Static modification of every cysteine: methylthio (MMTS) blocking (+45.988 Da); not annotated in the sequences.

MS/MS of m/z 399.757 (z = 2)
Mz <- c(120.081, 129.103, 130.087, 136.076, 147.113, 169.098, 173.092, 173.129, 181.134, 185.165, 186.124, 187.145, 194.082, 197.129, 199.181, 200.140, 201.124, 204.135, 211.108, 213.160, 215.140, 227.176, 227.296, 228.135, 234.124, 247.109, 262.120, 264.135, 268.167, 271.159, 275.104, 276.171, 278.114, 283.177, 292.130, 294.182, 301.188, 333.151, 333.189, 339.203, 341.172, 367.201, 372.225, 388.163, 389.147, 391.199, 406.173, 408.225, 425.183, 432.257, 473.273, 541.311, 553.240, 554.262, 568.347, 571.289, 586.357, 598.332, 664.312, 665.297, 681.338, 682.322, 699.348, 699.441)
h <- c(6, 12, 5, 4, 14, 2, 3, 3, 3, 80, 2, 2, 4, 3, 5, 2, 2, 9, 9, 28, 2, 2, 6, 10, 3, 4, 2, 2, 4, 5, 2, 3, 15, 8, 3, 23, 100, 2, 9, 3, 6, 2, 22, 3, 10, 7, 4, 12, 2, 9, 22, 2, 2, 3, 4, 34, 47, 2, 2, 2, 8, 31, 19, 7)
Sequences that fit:
#1 VIITAPGK | 50%
#2 VLITAPGK | 50%
I/L variants: identical fragment masses.
Precursor neutral mass: 797.499 Da
Annotation (top candidate): y1 (147.113), y2 (204.135), y3 (301.188), y4 (372.225), y5 (473.273), y6 (586.357), y7 (699.441), b2 (213.160), y1-H2O (129.103), y1-NH3 (130.087), y2-H2O (186.124), y3-H2O (283.177), y5-H2O 2+ (228.135), y6-H2O (568.347), a2 (185.165), int AP (169.098), int TA (173.092), int IT-CO (187.145), int IT-H2O (197.129), int II-CO (199.181), int IT (215.140), int II (227.176)

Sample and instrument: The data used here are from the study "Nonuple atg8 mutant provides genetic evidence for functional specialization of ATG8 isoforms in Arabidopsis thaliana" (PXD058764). The sample is from Arabidopsis thaliana. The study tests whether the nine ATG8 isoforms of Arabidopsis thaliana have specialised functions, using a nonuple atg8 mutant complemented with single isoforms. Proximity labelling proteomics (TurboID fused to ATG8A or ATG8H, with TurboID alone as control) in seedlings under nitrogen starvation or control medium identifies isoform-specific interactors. The proteins were cleaved with trypsin. Spectra were recorded on Orbitrap Exploris 480 using HCD fragmentation.